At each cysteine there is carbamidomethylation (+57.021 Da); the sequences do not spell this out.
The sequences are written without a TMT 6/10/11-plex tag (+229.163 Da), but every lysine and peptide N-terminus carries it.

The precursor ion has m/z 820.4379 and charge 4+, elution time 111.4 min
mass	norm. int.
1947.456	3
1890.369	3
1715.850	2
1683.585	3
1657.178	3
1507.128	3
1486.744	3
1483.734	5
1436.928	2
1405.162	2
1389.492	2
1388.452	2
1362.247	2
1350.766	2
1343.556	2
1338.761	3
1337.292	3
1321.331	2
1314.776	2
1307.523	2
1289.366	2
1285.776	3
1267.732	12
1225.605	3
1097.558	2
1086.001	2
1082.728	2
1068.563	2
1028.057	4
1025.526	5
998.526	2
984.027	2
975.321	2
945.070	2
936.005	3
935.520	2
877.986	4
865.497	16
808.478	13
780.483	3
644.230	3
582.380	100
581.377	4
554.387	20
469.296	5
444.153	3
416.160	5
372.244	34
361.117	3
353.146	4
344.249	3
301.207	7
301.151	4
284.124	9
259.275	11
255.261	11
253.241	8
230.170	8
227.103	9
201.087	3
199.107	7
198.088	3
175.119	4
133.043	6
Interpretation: AAPLPEGCAEAIDNGDIAPRQEIKER
Match confidence: 90%
Elemental formula: C134[13C]8H234N38[15N]2O46S
Calculated mass: 3277.7131 Da
Share of listed intensity explained: 68%
Cleavages seen: 10 of 25
From protein: Elongation factor 2 (MGAL_10B026869, A0A8B6EYD8)
Organism: Mytilus galloprovincialis
Fragment annotation:
mz,ion
582.380,b4
372.244,b2
554.387,a4
865.497,b7
808.478,b6
1267.732,y8-NH3
227.103,int. PE
284.124,int. PEG
230.170,intact tag
301.207,b1
199.107,int. PE-CO
133.043,imm(C(cam))
1025.526,b8
469.296,b3
877.986,y13^2
175.119,y1
644.230,int. PEGCAE
1338.761,y9-NH3
444.153,int. PEGC
780.483,a6
201.087,int. AE
1225.605,b10
344.249,a2
361.117,int. CAE

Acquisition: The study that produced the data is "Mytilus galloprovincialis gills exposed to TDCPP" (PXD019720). Source organism: Mytilus galloprovincialis. Sample details: run type: fraction series; material: gills; mixed conditions: control, solvent control (acetone) and TDCPP 10 µg/L at 7 and 28 days; extract: high pH reversed-phase peptide fraction; fraction: fraction 3. The digesting enzyme was trypsin. What were the spectra measured on? LTQ Orbitrap Elite.